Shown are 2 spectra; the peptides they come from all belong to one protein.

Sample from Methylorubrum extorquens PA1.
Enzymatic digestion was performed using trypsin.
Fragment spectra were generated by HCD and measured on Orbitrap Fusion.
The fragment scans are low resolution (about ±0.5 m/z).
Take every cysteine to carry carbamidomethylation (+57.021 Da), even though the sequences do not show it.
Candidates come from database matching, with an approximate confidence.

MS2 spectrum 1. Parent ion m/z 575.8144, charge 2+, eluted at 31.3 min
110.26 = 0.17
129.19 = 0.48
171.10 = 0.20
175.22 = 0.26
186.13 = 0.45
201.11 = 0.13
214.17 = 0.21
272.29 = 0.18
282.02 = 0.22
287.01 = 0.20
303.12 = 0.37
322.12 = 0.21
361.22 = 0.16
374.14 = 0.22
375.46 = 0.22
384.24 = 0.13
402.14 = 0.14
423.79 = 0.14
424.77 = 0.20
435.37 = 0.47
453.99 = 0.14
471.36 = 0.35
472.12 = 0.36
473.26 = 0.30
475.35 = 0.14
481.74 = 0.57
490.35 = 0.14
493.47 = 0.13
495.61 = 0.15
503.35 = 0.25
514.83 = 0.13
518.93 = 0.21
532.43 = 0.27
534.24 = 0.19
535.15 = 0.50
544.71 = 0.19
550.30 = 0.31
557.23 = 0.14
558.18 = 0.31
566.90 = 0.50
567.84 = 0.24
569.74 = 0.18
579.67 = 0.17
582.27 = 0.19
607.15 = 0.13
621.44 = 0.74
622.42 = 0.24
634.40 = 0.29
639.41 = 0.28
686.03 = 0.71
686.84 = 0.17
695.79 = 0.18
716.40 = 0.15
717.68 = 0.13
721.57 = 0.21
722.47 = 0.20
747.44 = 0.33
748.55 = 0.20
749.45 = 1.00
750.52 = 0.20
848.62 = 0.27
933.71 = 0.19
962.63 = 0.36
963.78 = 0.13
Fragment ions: 175.22 -> y1 +R; 435.37 -> y3 +LF; 550.30 -> y4 +D; 621.44 -> y5 +A; 749.45 -> y6 +K; 375.46 -> y6++; 848.62 -> y7 +V; 962.63 -> y8 +N; 481.74 -> y8++; 303.12 -> b3 +STN; 402.14 -> b4 +V; 716.40 -> b7 +KAD; 171.10 -> b2-H2O; 384.24 -> b4-H2O; 532.43 -> y9++ or y4-H2O; 566.90 -> precursor-H2O++; 622.42 -> y5 isotope; 750.52 -> y6 isotope; 963.78 -> y8 isotope
Match: STNVKADLFR (prob. 0.99)

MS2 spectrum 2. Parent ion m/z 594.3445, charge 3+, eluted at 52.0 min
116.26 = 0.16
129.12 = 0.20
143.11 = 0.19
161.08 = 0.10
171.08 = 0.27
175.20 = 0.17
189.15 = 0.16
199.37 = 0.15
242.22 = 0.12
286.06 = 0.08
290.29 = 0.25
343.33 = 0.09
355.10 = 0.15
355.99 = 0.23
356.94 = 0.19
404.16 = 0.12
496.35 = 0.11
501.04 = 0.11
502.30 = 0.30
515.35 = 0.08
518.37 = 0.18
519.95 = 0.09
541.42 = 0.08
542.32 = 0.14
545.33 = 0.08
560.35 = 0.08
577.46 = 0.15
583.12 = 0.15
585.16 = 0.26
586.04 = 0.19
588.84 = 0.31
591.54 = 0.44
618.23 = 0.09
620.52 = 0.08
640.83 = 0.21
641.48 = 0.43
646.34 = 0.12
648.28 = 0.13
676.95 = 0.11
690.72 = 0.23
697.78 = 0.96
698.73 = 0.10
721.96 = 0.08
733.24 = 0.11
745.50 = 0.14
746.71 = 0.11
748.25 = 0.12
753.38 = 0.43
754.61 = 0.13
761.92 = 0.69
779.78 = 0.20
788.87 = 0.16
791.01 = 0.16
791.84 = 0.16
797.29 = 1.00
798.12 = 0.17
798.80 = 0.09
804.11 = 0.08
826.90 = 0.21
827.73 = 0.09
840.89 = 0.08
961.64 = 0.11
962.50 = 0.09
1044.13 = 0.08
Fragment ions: 175.20 -> y1 +R; 591.54 -> y9++; 640.83 -> y10++ +V; 697.78 -> y11++ +L; 761.92 -> y12++ +Q; 797.29 -> y13++ +A; 189.15 -> b2 +ST; 804.11 -> b14++; 171.08 -> b2-H2O; 161.08 -> a2
Match: STAQLVVQHLPYLRR (prob. 0.99)

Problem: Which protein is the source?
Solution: Regulatory protein PhyR (phyR, A0A1S1P885).

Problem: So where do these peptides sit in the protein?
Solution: STAQLVVQHLPYLRR (2-16), STNVKADLFR (49-58).

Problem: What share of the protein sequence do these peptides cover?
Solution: They cover 9% of the protein, 25 of its 267 residues.